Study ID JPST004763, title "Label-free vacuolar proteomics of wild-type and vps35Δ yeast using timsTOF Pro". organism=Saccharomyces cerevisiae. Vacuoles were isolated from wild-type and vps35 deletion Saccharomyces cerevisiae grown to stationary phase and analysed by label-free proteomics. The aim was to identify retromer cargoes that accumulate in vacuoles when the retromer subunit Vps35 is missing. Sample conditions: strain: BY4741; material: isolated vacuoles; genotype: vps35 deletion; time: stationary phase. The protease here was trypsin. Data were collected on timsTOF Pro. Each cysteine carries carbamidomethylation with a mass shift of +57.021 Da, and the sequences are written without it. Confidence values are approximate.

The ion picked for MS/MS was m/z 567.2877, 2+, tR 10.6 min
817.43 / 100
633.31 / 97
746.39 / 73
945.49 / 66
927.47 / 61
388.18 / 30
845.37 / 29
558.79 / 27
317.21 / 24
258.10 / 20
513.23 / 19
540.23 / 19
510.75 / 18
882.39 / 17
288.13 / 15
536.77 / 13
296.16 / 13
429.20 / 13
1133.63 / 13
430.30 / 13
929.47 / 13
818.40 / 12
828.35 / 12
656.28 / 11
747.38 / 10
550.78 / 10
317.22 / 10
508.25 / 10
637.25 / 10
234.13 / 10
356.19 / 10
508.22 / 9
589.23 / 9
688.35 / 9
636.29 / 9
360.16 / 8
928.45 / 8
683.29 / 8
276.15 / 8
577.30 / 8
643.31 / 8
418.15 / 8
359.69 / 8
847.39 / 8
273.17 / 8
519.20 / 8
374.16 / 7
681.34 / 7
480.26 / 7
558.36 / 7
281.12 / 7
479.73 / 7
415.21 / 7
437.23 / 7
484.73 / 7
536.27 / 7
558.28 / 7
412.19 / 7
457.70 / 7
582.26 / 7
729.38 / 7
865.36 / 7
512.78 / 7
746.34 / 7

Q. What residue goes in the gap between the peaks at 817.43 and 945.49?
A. The residue matching the gap of 128.06 is glutamine (Q), residue mass 128.06.

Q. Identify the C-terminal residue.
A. K (lysine).

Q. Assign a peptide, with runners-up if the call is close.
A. TSQAIDEIEK
Estimated probability: 0.99

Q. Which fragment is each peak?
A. 817.43 (y7+); 633.31 (y5+); 746.39 (y6+); 945.49 (y8+); 927.47 (y8-H2O+); 388.18 (b4+); 429.20 (internal-AIDE); 508.25 (y9-NH3++); 928.45 (y8-NH3+); 276.15 (y2+); 558.28 (precursor-H2O++)

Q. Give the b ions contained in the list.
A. b4.

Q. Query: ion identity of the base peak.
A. Identity of m/z 817.43: y7+ - the last 7 residues (AIDEIEK), charge 1+.

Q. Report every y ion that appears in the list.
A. y2, y5, y6, y7 and y8.

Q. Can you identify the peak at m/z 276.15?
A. The m/z 276.15 peak is y2+, meaning the last 2 residues (EK), charge 1+.